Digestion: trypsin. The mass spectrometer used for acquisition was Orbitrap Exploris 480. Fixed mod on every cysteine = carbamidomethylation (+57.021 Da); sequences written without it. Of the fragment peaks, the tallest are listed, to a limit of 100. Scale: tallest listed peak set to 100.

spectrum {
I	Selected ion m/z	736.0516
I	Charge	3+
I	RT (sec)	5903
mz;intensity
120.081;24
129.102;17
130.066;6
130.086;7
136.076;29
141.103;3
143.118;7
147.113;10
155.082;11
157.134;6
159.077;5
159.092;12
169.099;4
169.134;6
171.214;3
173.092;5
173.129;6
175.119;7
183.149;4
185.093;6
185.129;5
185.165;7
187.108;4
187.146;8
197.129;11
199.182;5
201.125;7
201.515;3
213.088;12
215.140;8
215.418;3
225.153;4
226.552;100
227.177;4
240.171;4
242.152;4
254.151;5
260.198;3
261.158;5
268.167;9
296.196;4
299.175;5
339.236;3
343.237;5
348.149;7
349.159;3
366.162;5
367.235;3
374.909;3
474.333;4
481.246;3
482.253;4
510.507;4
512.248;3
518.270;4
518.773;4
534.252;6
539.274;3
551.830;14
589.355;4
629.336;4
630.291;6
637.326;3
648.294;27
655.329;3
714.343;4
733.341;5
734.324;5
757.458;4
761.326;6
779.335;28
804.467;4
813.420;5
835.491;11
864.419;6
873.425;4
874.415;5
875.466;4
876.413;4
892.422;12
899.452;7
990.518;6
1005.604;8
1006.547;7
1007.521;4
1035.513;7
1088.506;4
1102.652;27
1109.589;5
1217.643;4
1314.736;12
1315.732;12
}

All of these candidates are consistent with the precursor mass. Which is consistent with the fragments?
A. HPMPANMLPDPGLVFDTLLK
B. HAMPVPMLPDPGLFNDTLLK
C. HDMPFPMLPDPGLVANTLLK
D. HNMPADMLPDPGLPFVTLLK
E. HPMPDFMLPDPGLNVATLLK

Select A (HPMPANMLPDPGLVFDTLLK).

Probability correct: 99%
Annotation: 120.081 imm. F; 129.102 y1-H2O; 130.086 y1-NH3; 147.113 y1; 187.146 y3++; 260.198 y2; 268.167 int(PGL); 348.149 b3-H2O; 366.162 b3; 367.235 int(PGLV); 474.333 y4; 534.252 b5; 551.830 y10++; 589.355 y5; 629.336 int(PGLVFD); 630.291 b6-H2O; 648.294 b6; 761.326 b7-H2O; 779.335 b7; 835.491 y7; 864.419 a8; 874.415 b8-H2O; 892.422 b8; 1005.604 y9; 1102.652 y10; 1314.736 y12; 1315.732 y12 13C